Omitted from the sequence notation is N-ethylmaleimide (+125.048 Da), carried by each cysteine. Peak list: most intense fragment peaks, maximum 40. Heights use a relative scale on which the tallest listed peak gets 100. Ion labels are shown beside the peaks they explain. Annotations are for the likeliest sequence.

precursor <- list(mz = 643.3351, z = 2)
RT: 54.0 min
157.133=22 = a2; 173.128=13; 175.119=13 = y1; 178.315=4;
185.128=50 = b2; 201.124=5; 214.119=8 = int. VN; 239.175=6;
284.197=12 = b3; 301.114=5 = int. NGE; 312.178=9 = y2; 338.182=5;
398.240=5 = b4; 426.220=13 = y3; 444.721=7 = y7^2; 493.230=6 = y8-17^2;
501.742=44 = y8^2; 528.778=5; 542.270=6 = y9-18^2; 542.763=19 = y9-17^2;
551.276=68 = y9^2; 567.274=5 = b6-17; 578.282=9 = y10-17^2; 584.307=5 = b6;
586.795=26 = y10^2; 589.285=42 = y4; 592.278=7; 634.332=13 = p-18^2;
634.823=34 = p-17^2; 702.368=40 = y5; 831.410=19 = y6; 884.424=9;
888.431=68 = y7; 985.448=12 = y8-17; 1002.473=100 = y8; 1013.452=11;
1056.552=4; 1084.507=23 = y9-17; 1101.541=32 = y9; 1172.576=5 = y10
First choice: LAVNGEIYNHR
Confidence: 99%
PTMs: none
Chemical formula: C56H88N18O17
Share of listed intensity explained: 91%
Bond coverage: 10 of 10
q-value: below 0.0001
Observed mass: 1284.656 Da
Order not shown by the fragments: none

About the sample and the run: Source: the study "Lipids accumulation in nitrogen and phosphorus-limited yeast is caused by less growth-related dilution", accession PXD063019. The study covers Yarrowia lipolytica and Rhodotorula toruloides. The sample: strain: IFO0880; material: cells; method: label-free data-dependent acquisition, Orbitrap Fusion Lumos. The peptides come from proteins digested with trypsin. Fragment ions were generated by HCD.